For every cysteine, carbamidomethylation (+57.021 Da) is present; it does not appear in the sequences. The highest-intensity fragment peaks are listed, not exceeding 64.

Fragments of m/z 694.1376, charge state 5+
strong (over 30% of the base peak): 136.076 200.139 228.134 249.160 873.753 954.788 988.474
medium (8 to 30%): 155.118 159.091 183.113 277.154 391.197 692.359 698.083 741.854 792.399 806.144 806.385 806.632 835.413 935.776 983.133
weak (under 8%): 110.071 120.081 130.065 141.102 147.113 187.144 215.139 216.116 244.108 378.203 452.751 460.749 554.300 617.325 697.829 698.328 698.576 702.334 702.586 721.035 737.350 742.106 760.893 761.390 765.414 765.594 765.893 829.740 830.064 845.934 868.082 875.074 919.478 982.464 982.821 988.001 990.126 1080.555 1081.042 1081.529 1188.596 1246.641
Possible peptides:
- NIYLTGWDESQANHFAVHHDEEKDVITGLK: 0.99
Mods: none
Elemental formula: C154H228N42O50
Precursor error: -2.1 ppm
Bonds covered: 16 of 29
Organism: Rattus norvegicus
Cleavage: one end was not made by the enzyme
Stretches of unproven order: N1-I2, S10-Q11, A12-N13, A16-V17, D20-L29
Identified fragments: 147.11 = y1 | 1246.64 = y11 | 692.36 = y12²⁺ | 760.89 = y13²⁺ | 845.93 = y15²⁺ | 919.48 = y16²⁺ | 988.00 = y17²⁺ | 1080.56 = y19²⁺ | 792.40 = y21³⁺ | 835.41 = y22³⁺ | 873.75 = y23³⁺ | 935.78 = y24³⁺ | 954.79 = y25³⁺ | 988.47 = y26³⁺ | 228.13 = b2 | 391.20 = b3 | 200.14 = a2 | 187.14 = internal-LT-CO | 215.14 = internal-LT | 244.11 = internal-GW | 249.16 = internal-IY-CO | 277.15 = internal-IY | 378.20 = internal-YLT | 110.07 = immonium H | 120.08 = immonium F | 136.08 = immonium Y | 159.09 = immonium W | 761.39 = y13²⁺ isotope

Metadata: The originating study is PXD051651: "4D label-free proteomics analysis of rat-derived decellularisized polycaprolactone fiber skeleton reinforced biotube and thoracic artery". Source species: Rattus norvegicus. Experimental condition: material: decellularized polycaprolactone fiber reinforced biotube. Protein cleavage by trypsin. Fragment spectra were generated by HCD and measured on Orbitrap Fusion.